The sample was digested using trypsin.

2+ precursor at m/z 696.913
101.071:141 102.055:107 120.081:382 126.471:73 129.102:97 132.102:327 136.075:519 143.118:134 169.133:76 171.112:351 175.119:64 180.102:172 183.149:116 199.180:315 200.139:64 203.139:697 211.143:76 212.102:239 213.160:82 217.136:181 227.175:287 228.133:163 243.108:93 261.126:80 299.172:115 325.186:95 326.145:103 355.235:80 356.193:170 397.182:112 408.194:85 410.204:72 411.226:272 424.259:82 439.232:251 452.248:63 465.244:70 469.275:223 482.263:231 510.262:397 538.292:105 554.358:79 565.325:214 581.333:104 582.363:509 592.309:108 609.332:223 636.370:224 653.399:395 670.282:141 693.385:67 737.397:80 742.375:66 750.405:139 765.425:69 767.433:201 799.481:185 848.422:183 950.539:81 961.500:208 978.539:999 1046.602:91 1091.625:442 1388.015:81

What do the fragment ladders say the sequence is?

With a charge of 2+, the precursor at m/z 696.913 amounts to 1391.811 Da as a neutral molecule.

Stepping through the b ions from the N-terminus, beginning from a proton (1.007):
b2 227.175: +226.168 = a gap consistent with L/I + L/I
b3 355.235: +128.060 = Q
b4 469.275: +114.040 = N
b5 582.363: +113.088 = L/I
b6 653.399: +71.036 = A
b? 767.433: +114.034 = a gap consistent with N, or G + G
b? 978.539: +211.106 = tentatively N + P, order unknown
b? 1091.625: +113.086 = L/I
MH+ less water exceeds the last b ion by 283.18, corresponding to a gap of unknown composition

So far the sequence reads (226.168 Da)QNLA(114.034 Da)(211.106 Da)L(283.18 Da), with masses in place of the unread parts. Mass does not tell L from I, so L stands for either.

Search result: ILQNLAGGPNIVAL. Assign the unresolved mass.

226.168: IL, 226.168 by calculation
114.034: GG, 114.043 by calculation
211.106: PN, 211.096 by calculation
283.18: VAL, 283.190 by calculation
Calculated mass 1391.814 Da; observed 1391.811 Da.

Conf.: 99%
Peak labels: b10 = 978.539, y2 = 203.139, b5 = 582.363, b11 = 1091.625, b6 = 653.399, int(VA) = 171.112, y1 = 132.102, a2 = 199.180, b2 = 227.175, int(PN) = 212.102, b6-NH3 = 636.370, b4 = 469.275, b10-NH3 = 961.500, b8 = 767.433, int(LQN) = 356.193, int(NL) = 228.133, imm. Q = 101.071, b8-NH3 = 750.405, int(VA-CO) = 143.118, int(NLA) = 299.172, int(GGPN) = 326.145, int(PNI) = 325.186, int(QN) = 243.108, int(PNIV) = 424.259, int(IV) = 213.160, a10 = 950.539, b3 = 355.235, b7-NH3 = 693.385, int(NL-CO) = 200.139, b4-NH3 = 452.248